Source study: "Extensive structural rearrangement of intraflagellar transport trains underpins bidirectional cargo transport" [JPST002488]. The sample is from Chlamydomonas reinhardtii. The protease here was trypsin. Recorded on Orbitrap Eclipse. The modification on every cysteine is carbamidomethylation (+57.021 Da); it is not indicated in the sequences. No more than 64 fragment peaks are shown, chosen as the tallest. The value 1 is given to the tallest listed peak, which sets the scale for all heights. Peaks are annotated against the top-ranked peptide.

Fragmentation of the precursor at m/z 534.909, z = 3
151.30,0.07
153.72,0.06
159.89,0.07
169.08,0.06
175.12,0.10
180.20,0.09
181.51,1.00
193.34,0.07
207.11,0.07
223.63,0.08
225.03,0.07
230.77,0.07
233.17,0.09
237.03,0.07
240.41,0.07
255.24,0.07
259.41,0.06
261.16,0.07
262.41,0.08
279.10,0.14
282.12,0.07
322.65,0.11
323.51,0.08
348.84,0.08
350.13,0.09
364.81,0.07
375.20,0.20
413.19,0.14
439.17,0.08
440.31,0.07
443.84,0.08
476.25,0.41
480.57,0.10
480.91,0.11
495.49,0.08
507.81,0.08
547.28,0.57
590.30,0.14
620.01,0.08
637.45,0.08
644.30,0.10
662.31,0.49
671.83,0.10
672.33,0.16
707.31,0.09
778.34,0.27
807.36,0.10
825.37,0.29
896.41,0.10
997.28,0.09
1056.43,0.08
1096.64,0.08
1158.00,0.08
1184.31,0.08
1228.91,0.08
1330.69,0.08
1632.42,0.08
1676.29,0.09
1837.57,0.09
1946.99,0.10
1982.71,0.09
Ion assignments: y1 = 175.12 | a2 = 233.17 | b2 = 261.16 | internal YD = 279.10 | y6-H2O++ = 322.65 | internal AYD = 350.13 | y3 = 375.20 | y7++ = 413.19 | y4 = 476.25 | y5 = 547.28 | y6-H2O = 644.30 | y6 = 662.31 | b6 = 707.31 | b7 = 778.34 | y7-H2O = 807.36 | y7 = 825.37 | y8 = 896.41 | b9 = 1056.43
Proposed sequence: LFEDMAAYDATAER (99%)
Modified residues: none
Bond coverage: 8 of 13
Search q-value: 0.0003
Protein match: Flagellar radial spoke protein 2 (RSP2, Q6UBQ3)
Species: Chlamydomonas reinhardtii
Precursor neutral mass: 1601.705 Da
Order not fixed by the main ion series: L1-F2, E3-A6, A12-E13